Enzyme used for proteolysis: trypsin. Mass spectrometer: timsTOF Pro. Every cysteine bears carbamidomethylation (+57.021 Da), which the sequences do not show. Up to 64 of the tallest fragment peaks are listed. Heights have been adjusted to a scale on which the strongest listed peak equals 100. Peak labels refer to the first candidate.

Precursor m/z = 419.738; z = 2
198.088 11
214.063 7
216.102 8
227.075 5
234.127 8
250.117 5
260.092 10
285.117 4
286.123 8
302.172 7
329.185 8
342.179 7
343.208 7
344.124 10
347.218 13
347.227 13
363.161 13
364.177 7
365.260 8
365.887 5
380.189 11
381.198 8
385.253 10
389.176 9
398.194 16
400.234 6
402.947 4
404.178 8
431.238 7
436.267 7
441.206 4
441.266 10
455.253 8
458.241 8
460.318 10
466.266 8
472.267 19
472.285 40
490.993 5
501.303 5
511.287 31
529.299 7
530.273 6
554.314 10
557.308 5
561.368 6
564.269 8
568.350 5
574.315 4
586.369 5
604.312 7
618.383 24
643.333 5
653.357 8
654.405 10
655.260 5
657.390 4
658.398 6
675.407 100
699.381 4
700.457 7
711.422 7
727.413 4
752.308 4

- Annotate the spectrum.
  y7 675.407
y6 618.383
y3 347.227
y4 460.318
internal-GGTI 329.185
internal-TIS 302.172
y5 561.368
a3 250.117
y7-H2O 657.390

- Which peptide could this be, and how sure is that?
  1. YGGTISIK [high]